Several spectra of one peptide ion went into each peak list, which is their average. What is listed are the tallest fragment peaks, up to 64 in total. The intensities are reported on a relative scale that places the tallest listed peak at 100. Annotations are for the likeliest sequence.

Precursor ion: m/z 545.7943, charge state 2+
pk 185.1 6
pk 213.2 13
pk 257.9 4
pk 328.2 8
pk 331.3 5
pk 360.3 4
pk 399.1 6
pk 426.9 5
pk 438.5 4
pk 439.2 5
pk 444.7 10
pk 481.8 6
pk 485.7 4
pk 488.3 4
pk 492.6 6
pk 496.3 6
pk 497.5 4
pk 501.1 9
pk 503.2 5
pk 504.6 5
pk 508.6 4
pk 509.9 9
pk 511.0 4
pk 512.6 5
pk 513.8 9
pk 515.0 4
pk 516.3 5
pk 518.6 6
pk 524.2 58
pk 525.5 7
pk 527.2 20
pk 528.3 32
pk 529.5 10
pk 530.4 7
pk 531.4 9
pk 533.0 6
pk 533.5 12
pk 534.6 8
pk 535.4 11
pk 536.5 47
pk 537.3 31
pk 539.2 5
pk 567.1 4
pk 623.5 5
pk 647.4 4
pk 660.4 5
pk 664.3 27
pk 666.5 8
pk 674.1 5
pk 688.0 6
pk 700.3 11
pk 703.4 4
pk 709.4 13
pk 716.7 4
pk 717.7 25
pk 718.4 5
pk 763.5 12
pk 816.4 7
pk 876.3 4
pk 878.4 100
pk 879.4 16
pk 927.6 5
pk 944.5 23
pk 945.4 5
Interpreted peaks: y4 at 535.4; y5 +E at 664.3; y6 +V at 763.5; y7 +D at 878.4; y8²⁺ +L at 496.3; b2 +VL at 213.2; b3 +D at 328.2; b6 +VEM[Oxidation] at 703.4; b7 +I at 816.4; b8 +Q at 944.5; y5-NH3 at 647.4; a2 at 185.1; a5 at 528.3; precursor-H2O²⁺ at 536.5; y7+i at 879.4; b8+i at 945.4
Candidate sequences:
- VLDVEM[Oxidation]IQK	very high
Mods: oxidation on M6; Formula: C47H83N11O16S; Theoretical neutral mass: 1089.5740 Da; Species: Schizosaccharomyces pombe; Stretches of unproven order: none

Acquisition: Sample source (organism): Schizosaccharomyces pombe. Fragmentation was carried out by CID. Expect fragment mass errors of up to 0.5 m/z.